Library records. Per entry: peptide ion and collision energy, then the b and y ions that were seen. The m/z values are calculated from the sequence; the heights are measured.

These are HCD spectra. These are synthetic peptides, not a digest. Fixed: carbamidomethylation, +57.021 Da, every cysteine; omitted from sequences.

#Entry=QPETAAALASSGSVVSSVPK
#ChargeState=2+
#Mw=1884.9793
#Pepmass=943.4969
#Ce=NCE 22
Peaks
244.166 = 69% <y2>
343.234 = 9% <y3>
430.266 = 11% <y4>
517.298 = 22% <y5>
527.246 = 5% <b5>
598.283 = 10% <b6>
616.366 = 14% <y6>
669.320 = 14% <b7>
715.435 = 3% <y7>
782.404 = 25% <b8>
802.467 = 9% <y8>
853.441 = 31% <b9>
859.488 = 29% <y9>
879.468 = 5% <y19^2>
940.473 = 4% <b10>
946.520 = 32% <y10>
1027.505 = 4% <b11>
1033.552 = 92% <y11>
1104.589 = 100% <y12>
1217.674 = 51% <y13>
1288.711 = 39% <y14>
1359.748 = 33% <y15>
1369.696 = 9% <b15>
1430.785 = 10% <y16>
1642.828 = 11% <b18>

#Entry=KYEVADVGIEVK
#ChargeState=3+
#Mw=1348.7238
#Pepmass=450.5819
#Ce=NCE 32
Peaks
147.113 = 18% <y1>
211.108 = 1% <b3^2>
244.658 = 1% <y4^2>
246.181 = 29% <y2>
273.168 = 1% <y5^2>
292.166 = 6% <b2>
296.160 = 1% <b5^2>
322.703 = 3% <y6^2>
375.224 = 17% <y3>
403.208 = 6% <b7^2>
421.208 = 14% <b3>
488.308 = 12% <y4>
520.277 = 32% <b4>
545.329 = 100% <y5>
591.314 = 15% <b5>
644.398 = 16% <y6>
706.341 = 71% <b6>
759.425 = 13% <y7>
830.462 = 1% <y8>
862.430 = 3% <b8>

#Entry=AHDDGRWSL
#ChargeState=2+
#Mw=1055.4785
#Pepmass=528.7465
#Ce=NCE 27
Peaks
110.071 = 3% <imm. H>
132.102 = 2% <y1>
209.103 = 63% <b2>
219.134 = 2% <y2>
324.130 = 9% <b3>
326.644 = 1% <b6^2>
405.213 = 1% <y3>
419.683 = 3% <b7^2>
439.157 = 4% <b4>
463.199 = 10% <b8^2>
493.228 = 73% <y8^2>
618.336 = 12% <y5>
652.280 = 2% <b6>
733.363 = 19% <y6>
838.359 = 1% <b7>
848.390 = 100% <y7>
925.391 = 1% <b8>
985.449 = 1% <y8>

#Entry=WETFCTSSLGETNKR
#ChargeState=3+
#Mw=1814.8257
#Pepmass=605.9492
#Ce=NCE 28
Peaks
175.119 = 5% <y1>
259.656 = 1% <y4^2>
316.129 = 20% <b2>
352.688 = 6% <y6^2>
409.230 = 5% <y7^2>
417.177 = 5% <b3>
417.257 = 2% <y3>
452.746 = 5% <y8^2>
496.262 = 6% <y9^2>
518.305 = 8% <y4>
546.786 = 11% <y10^2>
626.801 = 35% <y11^2>
647.347 = 6% <y5>
700.335 = 33% <y12^2>
704.369 = 40% <y6>
750.859 = 100% <y13^2>
815.380 = 44% <y14^2>
817.453 = 12% <y7>
904.485 = 13% <y8>
991.517 = 13% <y9>
1092.564 = 11% <y10>
1252.595 = 6% <y11>

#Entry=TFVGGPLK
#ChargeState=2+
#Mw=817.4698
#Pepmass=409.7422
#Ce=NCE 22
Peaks
147.113 = 2% <y1>
249.123 = 42% <b2>
260.197 = 1% <y2>
285.684 = 2% <y6^2>
348.192 = 4% <b3>
357.250 = 1% <y3>
359.218 = 3% <y7^2>
405.213 = 1% <b4>
414.271 = 3% <y4>
462.235 = 1% <b5>
471.293 = 33% <y5>
559.287 = 1% <b6>
570.361 = 100% <y6>
672.372 = 1% <b7>
717.429 = 6% <y7>

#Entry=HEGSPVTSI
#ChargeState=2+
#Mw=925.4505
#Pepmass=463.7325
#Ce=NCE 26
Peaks
110.071 = 3% <imm. H>
132.102 = 30% <y1>
219.134 = 94% <y2>
254.611 = 18% <b5^2>
267.109 = 11% <b2>
304.145 = 8% <b6^2>
320.182 = 23% <y3>
324.130 = 2% <b3>
354.669 = 17% <b7^2>
398.185 = 2% <b8^2>
411.162 = 25% <b4>
508.215 = 5% <b5>
516.303 = 2% <y5>
607.283 = 100% <b6>
708.331 = 65% <b7>
795.363 = 31% <b8>

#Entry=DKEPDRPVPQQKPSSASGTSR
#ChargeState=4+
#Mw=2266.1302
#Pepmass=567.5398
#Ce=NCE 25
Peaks
175.119 = 1% <y1>
244.129 = 17% <b2>
254.130 = 1% <y5^2>
363.199 = 1% <y3>
369.191 = 1% <y11^3>
371.180 = 3% <b6^2>
373.172 = 24% <b3>
420.220 = 2% <y4>
425.207 = 13% <y9^2>
444.229 = 5% <y13^3>
469.241 = 8% <b8^2>
473.584 = 2% <b12^3>
489.254 = 1% <y10^2>
505.935 = 2% <b13^3>
507.252 = 6% <y5>
517.767 = 1% <b9^2>
534.946 = 2% <b14^3>
553.283 = 2% <y11^2>
561.636 = 5% <y16^3>
563.957 = 1% <b15^3>
578.289 = 3% <y6>
581.796 = 4% <b10^2>
585.251 = 1% <b5>
587.636 = 3% <b16^3>
599.978 = 2% <y17^3>
616.646 = 1% <b17^3>
617.313 = 1% <y12^2>
632.329 = 100% <y18^3>
645.826 = 7% <b11^2>
665.321 = 3% <y7>
665.839 = 8% <y13^2>
669.336 = 7% <b19^3>
675.343 = 66% <y19^3>
709.873 = 5% <b12^2>
752.353 = 2% <y8>
763.900 = 2% <y15^2>
849.406 = 10% <y9>
937.474 = 2% <b8>

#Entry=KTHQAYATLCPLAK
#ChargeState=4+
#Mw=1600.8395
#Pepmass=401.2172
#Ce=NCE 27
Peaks
147.113 = 20% <y1>
214.647 = 13% <y4^2>
218.150 = 34% <y2>
283.656 = 3% <b5^2>
294.662 = 6% <y5^2>
331.234 = 12% <y3>
365.188 = 12% <b6^2>
367.209 = 2% <b3>
392.194 = 4% <b10^3>
400.706 = 33% <b7^2>
428.287 = 100% <y4>
451.230 = 51% <b8^2>
495.267 = 3% <b4>
507.772 = 14% <b9^2>
566.305 = 9% <b5>
588.317 = 21% <y5>
636.314 = 1% <b11^2>
701.401 = 3% <y6>
729.368 = 6% <b6>
800.405 = 10% <b7>
901.453 = 18% <b8>

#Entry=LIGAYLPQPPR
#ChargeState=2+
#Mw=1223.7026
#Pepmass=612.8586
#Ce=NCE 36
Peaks
175.119 = 3% <y1>
227.175 = 12% <b2>
272.172 = 2% <y2>
284.197 = 19% <b3>
297.672 = 4% <y5^2>
355.234 = 5% <b4>
369.224 = 18% <y3>
497.283 = 2% <y4>
518.297 = 3% <b5>
594.336 = 76% <y5>
707.420 = 22% <y6>
870.483 = 35% <y7>
941.520 = 9% <y8>
998.542 = 100% <y9>
1111.626 = 3% <y10>

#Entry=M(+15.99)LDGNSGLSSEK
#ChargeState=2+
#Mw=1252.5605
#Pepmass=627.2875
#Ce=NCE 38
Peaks
147.113 = 57% <y1>
261.127 = 52% <b2>
276.155 = 24% <y2>
363.187 = 59% <y3>
376.154 = 25% <b3>
450.219 = 100% <y4>
563.304 = 24% <y5>
620.325 = 45% <y6>
707.357 = 39% <y7>
821.400 = 18% <y8>
878.421 = 60% <y9>
993.448 = 85% <y10>
1106.532 = 14% <y11>

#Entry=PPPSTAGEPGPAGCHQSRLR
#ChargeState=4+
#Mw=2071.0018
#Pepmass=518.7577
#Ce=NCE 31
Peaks
175.119 = 11% <y1>
195.113 = 4% <b2>
288.203 = 2% <y2>
379.198 = 3% <b4>
394.537 = 40% <y10^3>
398.730 = 2% <y6^2>
413.544 = 5% <y11^3>
445.895 = 45% <y12^3>
478.746 = 2% <y7^2>
480.245 = 12% <b5>
507.257 = 33% <y8^2>
542.775 = 28% <y9^2>
551.282 = 10% <b6>
591.301 = 73% <y10^2>
608.304 = 14% <b7>
619.812 = 88% <y11^2>
668.339 = 100% <y12^2>
737.346 = 30% <b8>
761.371 = 3% <y14^2>
891.421 = 3% <b10>

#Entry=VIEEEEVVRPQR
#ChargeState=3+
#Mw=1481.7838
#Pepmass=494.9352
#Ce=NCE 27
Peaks
175.119 = 1% <y1>
213.160 = 7% <b2>
278.669 = 1% <y4^2>
328.204 = 1% <y5^2>
342.202 = 1% <b3>
377.738 = 1% <y6^2>
400.230 = 1% <y3>
442.259 = 2% <y7^2>
471.245 = 1% <b4>
506.780 = 4% <y8^2>
556.331 = 1% <y4>
571.302 = 12% <y9^2>
635.823 = 100% <y10^2>
655.400 = 1% <y5>
692.365 = 18% <y11^2>
729.330 = 1% <b6>
754.468 = 1% <y6>

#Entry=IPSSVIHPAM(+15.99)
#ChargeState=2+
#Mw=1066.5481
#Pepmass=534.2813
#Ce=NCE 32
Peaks
166.053 = 31% <y1>
211.144 = 11% <b2>
237.090 = 9% <y2>
298.176 = 2% <b3>
334.143 = 52% <y3>
385.208 = 1% <b4>
429.213 = 1% <y8^2>
451.758 = 2% <b9^2>
471.202 = 18% <y4>
477.739 = 100% <y9^2>
484.277 = 12% <b5>
584.286 = 12% <y5>
597.361 = 3% <b6>
683.354 = 8% <y6>
734.420 = 6% <b7>
770.387 = 34% <y7>
857.419 = 59% <y8>
954.471 = 23% <y9>